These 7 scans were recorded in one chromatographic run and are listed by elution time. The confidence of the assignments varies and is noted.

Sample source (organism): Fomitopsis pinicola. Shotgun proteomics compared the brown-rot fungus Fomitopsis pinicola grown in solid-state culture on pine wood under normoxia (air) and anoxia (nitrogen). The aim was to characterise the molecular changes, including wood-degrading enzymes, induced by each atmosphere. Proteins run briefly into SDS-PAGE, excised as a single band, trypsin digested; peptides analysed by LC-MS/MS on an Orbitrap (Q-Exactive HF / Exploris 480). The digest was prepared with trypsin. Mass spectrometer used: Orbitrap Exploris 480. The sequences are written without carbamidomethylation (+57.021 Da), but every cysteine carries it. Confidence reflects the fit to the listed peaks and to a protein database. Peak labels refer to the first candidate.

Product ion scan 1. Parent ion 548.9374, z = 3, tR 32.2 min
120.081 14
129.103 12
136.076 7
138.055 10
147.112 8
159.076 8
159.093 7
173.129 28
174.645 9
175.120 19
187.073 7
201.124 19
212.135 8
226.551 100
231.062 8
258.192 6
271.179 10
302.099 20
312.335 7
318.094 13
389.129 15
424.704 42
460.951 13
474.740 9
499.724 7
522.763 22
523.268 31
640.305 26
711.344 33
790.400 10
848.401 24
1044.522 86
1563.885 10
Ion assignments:
y1	175.120
y6	640.305
y7	711.344
y8	848.401
y8²⁺	424.704
y10	1044.522
y10²⁺	522.763
b2	201.124
a2	173.129
int(AS)	159.076
int(DA)	187.073
int(DD)	231.062
int(DDA)	302.099
int(SDD)	318.094
int(SDDA)	389.129
imm. Y	136.076
Suggested sequence: LSDDAVPVHASYSAGR [very likely]
Modified residues: none
Intensity explained: 58%
Cleavages seen: 6 of 15

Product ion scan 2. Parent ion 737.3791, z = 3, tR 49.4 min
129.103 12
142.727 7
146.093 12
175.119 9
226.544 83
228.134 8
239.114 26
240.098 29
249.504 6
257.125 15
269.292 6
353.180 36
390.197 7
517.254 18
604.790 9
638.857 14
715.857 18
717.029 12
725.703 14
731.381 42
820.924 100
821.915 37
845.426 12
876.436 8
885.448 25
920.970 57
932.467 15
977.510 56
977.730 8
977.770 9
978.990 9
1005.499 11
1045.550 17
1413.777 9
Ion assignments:
y1	175.119
y4	517.254
y12²⁺	715.857
y14²⁺	820.924
y15²⁺	885.448
y16²⁺	920.970
y17²⁺	977.510
b2	257.125
y15-H2O²⁺	876.436
b2-H2O	239.114
b2-NH3	240.098
b3-NH3	353.180
precursor-H2O³⁺	731.381
Suggested sequence: QQLAEPIVTEREVAEPNMR [very likely]
Modified residues: none
Intensity explained: 58%
Cleavages seen: 7 of 18

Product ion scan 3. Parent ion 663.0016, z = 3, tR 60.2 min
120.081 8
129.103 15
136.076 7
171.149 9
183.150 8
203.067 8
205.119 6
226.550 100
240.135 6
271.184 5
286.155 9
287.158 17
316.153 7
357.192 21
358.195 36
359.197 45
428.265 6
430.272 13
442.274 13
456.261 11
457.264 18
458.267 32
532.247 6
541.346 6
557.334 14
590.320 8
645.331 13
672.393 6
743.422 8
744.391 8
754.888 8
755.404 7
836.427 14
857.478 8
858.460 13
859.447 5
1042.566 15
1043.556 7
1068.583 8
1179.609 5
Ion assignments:
y4	532.247
y5	645.331
y6	744.391
y7	857.478
y9	1042.566
y10	1179.609
y10²⁺	590.320
y13²⁺	754.888
y14²⁺	836.427
b2	203.067
b3	316.153
imm. Y	136.076
Suggested sequence: SDIYSLEHGQLVLNENR [near certain]
Modified residues: none
Intensity explained: 19%
Cleavages seen: 9 of 16

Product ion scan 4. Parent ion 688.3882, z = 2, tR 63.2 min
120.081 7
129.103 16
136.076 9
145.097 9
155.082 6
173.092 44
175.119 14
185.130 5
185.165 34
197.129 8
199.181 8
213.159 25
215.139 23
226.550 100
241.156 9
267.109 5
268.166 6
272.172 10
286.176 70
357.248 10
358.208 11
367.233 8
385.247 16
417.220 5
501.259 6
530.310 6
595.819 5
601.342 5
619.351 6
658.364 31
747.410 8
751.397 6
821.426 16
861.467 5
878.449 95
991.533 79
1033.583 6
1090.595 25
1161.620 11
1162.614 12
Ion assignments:
y1	175.119
y5	601.342
y8	991.533
b2	215.139
b4	385.247
b2-H2O	197.129
b4-H2O	367.233
a4	357.248
imm. Y	136.076
Suggested sequence: TILGVYQQLNAR [very likely]
Modified residues: none
Intensity explained: 22%
Cleavages seen: 4 of 11

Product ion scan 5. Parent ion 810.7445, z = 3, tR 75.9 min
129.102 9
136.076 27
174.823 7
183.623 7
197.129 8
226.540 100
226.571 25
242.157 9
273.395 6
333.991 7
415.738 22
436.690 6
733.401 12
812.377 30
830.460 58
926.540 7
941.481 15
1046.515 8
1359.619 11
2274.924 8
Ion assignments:
y7	733.401
y8	830.460
y8²⁺	415.738
b11	1359.619
y1-H2O	129.102
y9-NH3	941.481
imm. Y	136.076
Suggested sequence: LELWHSDVSYELQPPSTTSLK [toss-up]

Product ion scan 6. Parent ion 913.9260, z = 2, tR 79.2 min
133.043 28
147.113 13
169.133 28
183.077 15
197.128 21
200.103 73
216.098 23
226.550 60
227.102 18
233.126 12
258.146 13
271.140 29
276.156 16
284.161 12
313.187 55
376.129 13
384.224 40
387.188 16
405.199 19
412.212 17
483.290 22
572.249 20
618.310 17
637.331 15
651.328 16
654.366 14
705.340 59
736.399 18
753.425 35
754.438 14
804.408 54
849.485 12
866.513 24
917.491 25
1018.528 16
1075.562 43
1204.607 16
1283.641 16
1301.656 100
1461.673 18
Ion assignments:
y1	147.113
y2	276.156
y10	1018.528
y2-H2O	258.146
Suggested sequence: DNPYGFDVVVEATGSEK [toss-up]
Further peaks fit a co-eluting peptide: AQLAVGNVLPVSQCPEGTIVSNVEEK (3+), giving b2 200.103, b3 313.187, b4 384.224, y3 405.199, b5 483.290, y5 618.310, y6 705.340, b8 753.425, y7 804.408, b9 866.513, y8 917.491, y10 1075.562, y11 1204.607, y12 1301.656

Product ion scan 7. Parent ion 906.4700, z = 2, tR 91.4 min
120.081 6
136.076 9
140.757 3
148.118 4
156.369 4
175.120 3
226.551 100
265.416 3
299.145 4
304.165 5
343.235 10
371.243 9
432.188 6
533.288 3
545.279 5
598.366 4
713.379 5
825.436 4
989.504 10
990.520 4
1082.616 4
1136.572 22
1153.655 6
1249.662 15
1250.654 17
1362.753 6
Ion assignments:
y1	175.120
y3	371.243
y5	598.366
y8	989.504
y9	1136.572
y10	1249.662
y11	1362.753
b5-H2O	432.188
b6-H2O	545.279
imm. F	120.081
imm. Y	136.076
Suggested sequence: AGYGTILFFEDQVPVR [very likely]
Modified residues: none
Intensity explained: 35%
Cleavages seen: 7 of 15